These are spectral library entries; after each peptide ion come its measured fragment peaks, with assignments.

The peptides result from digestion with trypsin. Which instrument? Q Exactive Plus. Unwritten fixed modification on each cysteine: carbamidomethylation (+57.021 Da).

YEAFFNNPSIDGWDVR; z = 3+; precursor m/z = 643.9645
<pre>
133.04(42)
136.08(999) immonium Y
157.10(61) internal PS-CO
159.09(149) immonium W
169.13(139)
173.13(423) internal SI-CO
175.12(203) y1
185.09(103) internal PS
191.12(49) internal AF-CO
197.13(119)
201.12(256) internal SI
202.09(52)
219.11(48) internal AF
229.09(53) internal NN
262.12(60) internal FN
265.12(555) a2
266.15(50)
272.17(248)
274.19(862) y2
284.16(43)
293.11(516) b2
359.14(41) internal DGW
364.15(287) b3
365.22(103)
376.16(52) internal FNN
389.21(59) y3
404.20(39)
409.19(42) internal FFN
411.71(37)
413.21(102)
483.22(56) a4
511.22(135) b4
518.21(43)
522.76(145) y9(2+)
530.29(113)
549.29(119)
560.22(39)
572.26(43)
575.29(42) y4
577.24(51)
594.27(38)
598.30(46)
630.38(183)
632.31(622) y5
709.32(317)
747.34(936) y6
771.33(52)
772.33(134) b6
818.43(47)
822.40(122)
844.51(38)
860.42(535) y7
869.35(128) b7-NH3
886.37(136) b7
891.42(59)
909.43(163)
947.46(279) y8
957.45(37)
1026.50(58) y9-H2O
1038.47(124)
1044.51(460) y9
1046.51(58)
1349.60(39)
1534.69(45)
</pre>
Probability correct: 99%

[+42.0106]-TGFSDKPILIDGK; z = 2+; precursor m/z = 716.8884
<pre>
110.07(65)
120.08(749) immonium F
126.05(74)
129.10(620) y1-H2O
130.09(125) y1-NH3
136.08(186)
147.11(202) y1
159.09(136)
169.13(226)
173.13(117)
175.12(77)
177.10(181)
183.08(120) b2-H2O
183.15(61)
186.12(112) y2-H2O
204.13(999) y2
217.14(194)
244.13(71) internal DK
272.17(198)
279.17(58)
283.14(105)
292.13(67) internal GFS
301.15(66) y3-H2O
310.21(92)
313.15(88) internal SDK-H2O
319.16(713) y3
324.23(113) internal PIL
331.16(77) internal SDK
348.15(262) b3
389.14(38)
407.15(38) internal GFSD
432.25(204) y4
435.19(74) b4
437.31(77) internal PILI
442.28(76) y8(2+)
475.29(210)
522.25(62)
543.31(141) y10(2+)
545.33(201) y5
552.34(66) internal PILID
565.40(65)
567.35(63)
616.85(97) y11(2+)
619.31(134)
645.36(236) y12(2+)
654.38(83)
680.43(38)
698.88(81)
699.37(67)
707.88(271) parent-H2O(2+)
755.46(591) y7
767.46(81)
858.47(87)
883.56(160) y8
888.44(100) b8
951.91(60)
998.59(128) y9
1001.52(99) b9
1085.62(343) y10
1086.61(163)
1114.61(96) b10
1186.53(95)
1187.53(136)
1229.64(235) b11
</pre>
Probability correct: 99%

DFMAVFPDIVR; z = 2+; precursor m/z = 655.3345
<pre>
102.05(28)
104.05(205) immonium M
120.08(172) immonium F
129.10(78)
136.08(38)
147.11(26)
175.09(37) internal MA-CO
175.12(107) y1
199.18(40)
200.14(26)
201.12(29)
203.08(101) internal MA
203.10(24)
231.10(78)
235.11(594) a2
251.12(25)
263.10(727) b2
272.17(36)
302.15(37) internal MAV
349.12(80)
378.15(31)
387.27(174) y3
394.14(423) b3
465.18(320) b4
564.25(43) b5
582.32(33) y5-NH3
599.35(541) y5
637.33(60)
638.33(76)
729.39(36) y6-NH3
746.42(999) y6
752.96(26)
845.49(572) y7
881.51(38)
916.52(550) y8
1047.57(156) y9
</pre>
Probability correct: 98%

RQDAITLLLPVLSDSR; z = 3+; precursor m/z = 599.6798
<pre>
129.10(24)
169.13(142) internal PV-CO
197.13(135) internal PV
215.14(25) internal IT
262.15(271) y2
334.18(93) b6-H2O(2+)
343.19(33) b6(2+)
365.17(36)
387.21(158) y7(2+)
390.72(101) b7-H2O(2+)
456.27(34) b8(2+)
464.21(89) y4
577.29(213) y5
667.35(158) b6-H2O
676.36(107) y6
685.36(156) b6
757.39(27)
773.41(999) y7
798.44(501) b7
813.43(28)
883.53(50) a8
886.49(38) y8
911.53(486) b8
996.61(51) a9
1024.61(182) b9
</pre>
Probability correct: 99%

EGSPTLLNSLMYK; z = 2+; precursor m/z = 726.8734
<pre>
102.06(34) a1
110.07(43)
116.07(37)
120.08(175)
129.10(201) y1-H2O
130.09(148) y1-NH3
136.08(282) immonium Y
147.11(342) y1
157.10(32) internal SP-CO
159.09(170)
169.06(104) b2-H2O
171.11(249) internal PT-CO
175.12(52)
181.10(149) internal PT-H2O
185.09(48) internal SP
187.07(160) b2
187.14(48) internal TL-CO
199.11(271) internal PT
201.12(47) internal SL
210.09(36)
215.14(36) internal TL
228.10(91)
228.13(31) internal LN
249.16(34)
256.09(182) b3-H2O
268.13(58) internal SPT-H2O
274.10(48) b3
286.14(42) internal SPT
294.18(130) internal PTL-H2O
310.18(295) y2
312.19(129) internal PTL
315.16(44) internal LNS
338.15(46)
345.22(33)
353.15(39) b4-H2O
357.18(40)
408.19(36)
425.28(40) internal PTLL
436.18(360)
441.22(273) y3
454.19(238) b5-H2O
521.27(32)
549.27(174)
554.30(43) y4
567.27(131) b6-H2O
581.32(34) y10-H2O(2+)
581.81(40) y10-NH3(2+)
590.33(999) y10(2+)
594.81(33)
624.83(210) y11-H2O(2+)
641.33(214) y5
653.35(41) y12-H2O(2+)
708.86(37)
755.37(719) y6
822.33(97)
863.43(55)
868.29(41)
868.46(882) y7
911.42(49)
981.54(541) y8
1008.43(46)
1082.59(385) y9
1092.57(58)
1179.65(443) y10
</pre>
Probability correct: 99%